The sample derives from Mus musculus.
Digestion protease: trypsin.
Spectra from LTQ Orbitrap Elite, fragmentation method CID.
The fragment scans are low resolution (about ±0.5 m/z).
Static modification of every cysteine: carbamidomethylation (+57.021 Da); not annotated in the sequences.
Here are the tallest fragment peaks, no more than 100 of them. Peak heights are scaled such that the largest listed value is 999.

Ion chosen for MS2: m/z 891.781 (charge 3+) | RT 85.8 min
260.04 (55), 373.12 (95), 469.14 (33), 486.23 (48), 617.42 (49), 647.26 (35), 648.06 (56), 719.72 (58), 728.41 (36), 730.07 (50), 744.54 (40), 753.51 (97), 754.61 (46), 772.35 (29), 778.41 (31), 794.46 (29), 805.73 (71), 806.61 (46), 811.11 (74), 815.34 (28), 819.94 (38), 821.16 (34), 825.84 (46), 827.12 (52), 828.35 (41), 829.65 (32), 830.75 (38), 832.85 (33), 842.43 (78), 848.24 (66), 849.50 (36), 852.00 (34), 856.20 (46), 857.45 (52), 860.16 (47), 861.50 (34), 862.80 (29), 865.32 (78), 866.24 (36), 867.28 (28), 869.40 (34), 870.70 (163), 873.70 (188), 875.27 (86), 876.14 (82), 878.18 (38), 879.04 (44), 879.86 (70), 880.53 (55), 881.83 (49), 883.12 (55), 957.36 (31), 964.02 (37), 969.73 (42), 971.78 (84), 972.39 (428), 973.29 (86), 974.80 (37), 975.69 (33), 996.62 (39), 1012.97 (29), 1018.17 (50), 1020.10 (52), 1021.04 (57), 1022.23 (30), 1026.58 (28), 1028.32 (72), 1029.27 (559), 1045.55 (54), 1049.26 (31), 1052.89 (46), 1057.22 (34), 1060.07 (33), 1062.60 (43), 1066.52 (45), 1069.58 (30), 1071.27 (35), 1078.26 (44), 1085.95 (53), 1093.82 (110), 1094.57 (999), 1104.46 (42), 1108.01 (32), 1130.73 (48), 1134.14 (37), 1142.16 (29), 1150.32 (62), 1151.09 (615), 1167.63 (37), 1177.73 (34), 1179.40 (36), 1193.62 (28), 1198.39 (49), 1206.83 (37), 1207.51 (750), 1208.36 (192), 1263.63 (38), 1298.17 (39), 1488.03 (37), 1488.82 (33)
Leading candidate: MQLIMLCYNPDFEKQ[Deamidated]KPEFLK
Conf.: 0.70
Other candidates: MQLIMLCYN[Deamidated]PDFEKQKPEFLK [0.20]
The peaks do not settle the modification site.
Species: Mus musculus
Measured neutral mass: 2672.321 Da
Labelled peaks (first sequence):
* 373.12 = b3+
* 486.23 = b4+
* 617.42 = b5+
* 811.11 = y13++
* 972.39 = y15++
* 1029.27 = y16++
* 1094.57 = y17++
* 1151.09 = y18++
* 1167.63 = b9+
* 1207.51 = b19++ or y19++